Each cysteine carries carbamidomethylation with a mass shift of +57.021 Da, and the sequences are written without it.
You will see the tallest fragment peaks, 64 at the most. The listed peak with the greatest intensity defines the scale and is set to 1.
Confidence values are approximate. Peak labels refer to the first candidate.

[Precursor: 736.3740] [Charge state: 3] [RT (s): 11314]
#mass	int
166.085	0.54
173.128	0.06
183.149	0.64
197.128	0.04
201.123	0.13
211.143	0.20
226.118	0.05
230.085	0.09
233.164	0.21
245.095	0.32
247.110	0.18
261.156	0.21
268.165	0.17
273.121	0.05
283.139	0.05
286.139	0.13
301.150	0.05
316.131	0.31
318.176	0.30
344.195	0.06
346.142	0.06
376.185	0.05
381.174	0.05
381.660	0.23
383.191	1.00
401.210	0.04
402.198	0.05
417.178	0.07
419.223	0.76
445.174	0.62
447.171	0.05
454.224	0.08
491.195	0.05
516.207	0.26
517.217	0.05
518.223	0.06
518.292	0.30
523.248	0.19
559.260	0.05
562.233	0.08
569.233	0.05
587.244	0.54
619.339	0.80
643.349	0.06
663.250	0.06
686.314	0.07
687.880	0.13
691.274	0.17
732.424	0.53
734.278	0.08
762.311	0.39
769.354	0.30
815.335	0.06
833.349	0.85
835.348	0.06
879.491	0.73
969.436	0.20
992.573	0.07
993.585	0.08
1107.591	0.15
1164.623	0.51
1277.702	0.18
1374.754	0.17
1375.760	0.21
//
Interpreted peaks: 261.16 [y2]; 318.18 [y3]; 419.22 [y4]; 518.29 [y5]; 619.34 [y6]; 732.42 [y7]; 879.49 [y8]; 992.57 [y9]; 1107.59 [y10]; 1164.62 [y11]; 1277.70 [y12]; 1374.75 [y13]; 687.88 [y13²⁺]; 247.11 [b2]; 491.20 [b4]; 562.23 [b5]; 691.27 [b6]; 762.31 [b7]; 833.35 [b8]; 301.15 [y3-NH3]; 401.21 [y4-H2O]; 402.20 [y4-NH3]; 769.35 [b8-CH4SO]; 815.34 [b8-H2O]; 173.13 [int. TV-CO]; 183.15 [int. PL-CO]; 201.12 [int. TV]; 211.14 [int. PL]; 245.10 [int. M[Oxidation]P]; 268.17 [int. PLG]; 286.14 [int. LGD]; 316.13 [int. PM[Oxidation]A]; 376.19 [int. DLF]; 383.19 [int. PLGD]; 445.17 [int. PM[Oxidation]AE]; 516.21 [int. PM[Oxidation]AEA]; 587.24 [int. PM[Oxidation]AEAA]; 1375.76 [y13 13C]
Call: VM[Oxidation]PM[Oxidation]AEAAPLGDLFITVTGNK (0.99)
Chemical formula: C97H159N23O31S2 | Monoisotopic mass: 2206.1014 Da | Intensity explained: 82% | Cleavages seen: 17 of 20 | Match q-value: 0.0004

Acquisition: Sample conditions: organism: Trichodesmium; material: colonies of mixed morphology; setting: open ocean surface, subtropical Atlantic; extract: SDS protein extract, tryptic digest. The digest was prepared with trypsin. The spectra were recorded on Q Exactive HF.